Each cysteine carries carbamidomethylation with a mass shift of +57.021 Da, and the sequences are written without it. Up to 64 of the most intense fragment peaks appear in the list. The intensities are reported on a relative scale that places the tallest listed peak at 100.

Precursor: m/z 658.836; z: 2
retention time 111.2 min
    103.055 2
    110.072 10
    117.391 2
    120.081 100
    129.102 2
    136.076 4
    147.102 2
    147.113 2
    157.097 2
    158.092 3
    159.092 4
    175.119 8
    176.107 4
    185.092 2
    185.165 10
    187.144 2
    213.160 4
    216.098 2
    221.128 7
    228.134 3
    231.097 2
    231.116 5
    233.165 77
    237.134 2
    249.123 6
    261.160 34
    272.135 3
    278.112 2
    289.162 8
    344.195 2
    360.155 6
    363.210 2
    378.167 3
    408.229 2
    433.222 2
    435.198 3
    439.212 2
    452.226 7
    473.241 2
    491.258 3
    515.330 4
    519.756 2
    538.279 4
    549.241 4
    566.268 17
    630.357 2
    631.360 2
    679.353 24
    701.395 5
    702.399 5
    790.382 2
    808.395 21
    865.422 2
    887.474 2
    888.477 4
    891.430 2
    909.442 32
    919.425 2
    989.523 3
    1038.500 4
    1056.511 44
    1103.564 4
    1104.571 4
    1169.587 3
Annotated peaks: 120.081 = immonium F | 136.076 = immonium Y | 158.092 = y1-17 | 175.119 = y1 | 221.128 = internal-FT-28 | 228.134 = internal-IN | 231.097 = internal-TE | 233.165 = a2 | 249.123 = internal-FT | 261.160 = b2 | 272.135 = y3-17 | 278.112 = internal-NY | 289.162 = y3 | 360.155 = internal-FTE-18 | 378.167 = internal-FTE | 408.229 = b3 | 435.198 = y4-17 | 452.226 = y4 | 519.756 = y9-18(2+) | 549.241 = y5-17 | 566.268 = y5 | 679.353 = y6 | 790.382 = y7-18 | 808.395 = y7 | 891.430 = y8-18 | 909.442 = y8 | 1038.500 = y9-18 | 1056.511 = y9 | 1169.587 = y10
Candidate peptides:
1. FLFTEINYGGR	high
Elemental formula: C62H89N15O17; Theoretical neutral mass: 1315.6561 Da; Explained intensity: 80%; Protein: Uncharacterized protein (CHLRE_09g392282v5, A0A2K3DE97); Taxon: Chlamydomonas reinhardtii; Precursor neutral mass: 1315.657 Da; Residues the ladder does not order: none
Another precursor seems to contribute: VLNTWADIINR, charge 2, m/z 657.87; its peaks: 213.160 = b2 | 515.330 = y4 | 630.357 = y5 | 701.395 = y6 | 887.474 = y7

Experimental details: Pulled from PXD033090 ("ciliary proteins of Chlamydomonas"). The analysed material came from Chlamydomonas reinhardtii. The sample: strain: 21gr (CC-1690, mt+); genotype: wild type; material: cilia. The protease here was trypsin. Tandem mass spectra were obtained on Q Exactive HF by means of HCD fragmentation.